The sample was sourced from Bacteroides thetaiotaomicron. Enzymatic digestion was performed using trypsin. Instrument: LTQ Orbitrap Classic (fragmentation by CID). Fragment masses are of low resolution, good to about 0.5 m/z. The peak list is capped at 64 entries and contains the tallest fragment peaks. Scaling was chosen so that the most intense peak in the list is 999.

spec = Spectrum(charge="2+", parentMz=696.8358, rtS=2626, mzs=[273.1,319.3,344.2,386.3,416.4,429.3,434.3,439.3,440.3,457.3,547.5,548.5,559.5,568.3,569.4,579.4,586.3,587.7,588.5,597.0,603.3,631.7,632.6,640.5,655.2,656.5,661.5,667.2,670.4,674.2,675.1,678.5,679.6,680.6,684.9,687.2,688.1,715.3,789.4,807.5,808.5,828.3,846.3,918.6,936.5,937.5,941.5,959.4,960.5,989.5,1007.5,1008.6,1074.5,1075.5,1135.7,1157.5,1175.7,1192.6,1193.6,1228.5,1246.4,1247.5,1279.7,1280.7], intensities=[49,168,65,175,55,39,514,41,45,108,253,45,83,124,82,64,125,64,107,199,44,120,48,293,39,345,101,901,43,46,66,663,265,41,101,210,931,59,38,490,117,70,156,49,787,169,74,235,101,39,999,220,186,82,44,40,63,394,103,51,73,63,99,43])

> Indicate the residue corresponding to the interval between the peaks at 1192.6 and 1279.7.
The separation is 87.1, consistent with serine (S) at residue mass 87.0.

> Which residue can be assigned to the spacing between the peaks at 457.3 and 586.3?
Here the gap is 129.0, a match for glutamate (E) with its residue mass of 129.0.

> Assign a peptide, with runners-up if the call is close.
- ISGQAEEMLDTAK (confident)

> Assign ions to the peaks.
y9 = 1007.5; p-H2O++ = 688.1; y8 = 936.5; y6 = 678.5; y4 = 434.3; y7 = 807.5; y11 = 1192.6; y12++ = 640.5; y6 M+1 = 679.6; y5 = 547.5; b9 = 959.4; y9 M+1 = 1008.6; y11++ = 597.0; b10 = 1074.5; b4 = 386.3; y8 M+1 = 937.5; y3 = 319.3; b8 = 846.3; b6 = 586.3; b6-H2O or y10++ = 568.3; y7 M+1 = 808.5; b5 = 457.3; y11 M+1 = 1193.6; b9 M+1 = 960.5; y12 = 1279.7; y10-H2O++ = 559.5; b10 M+1 = 1075.5; b9-H2O = 941.5; b8-H2O = 828.3; b7 = 715.3; y4-H2O = 416.4; b12-H2O = 1228.5; y8-H2O = 918.6; b5-NH3 = 440.3; y5 M+1 = 548.5; y10 = 1135.7; y12 M+1 = 1280.7; b5-H2O = 439.3; b11-H2O = 1157.5; y9-H2O = 989.5; a5 = 429.3; y7-H2O = 789.4

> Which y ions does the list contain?
y3, y4, y5, y6, y7, y8, y9, y10, y11 and y12.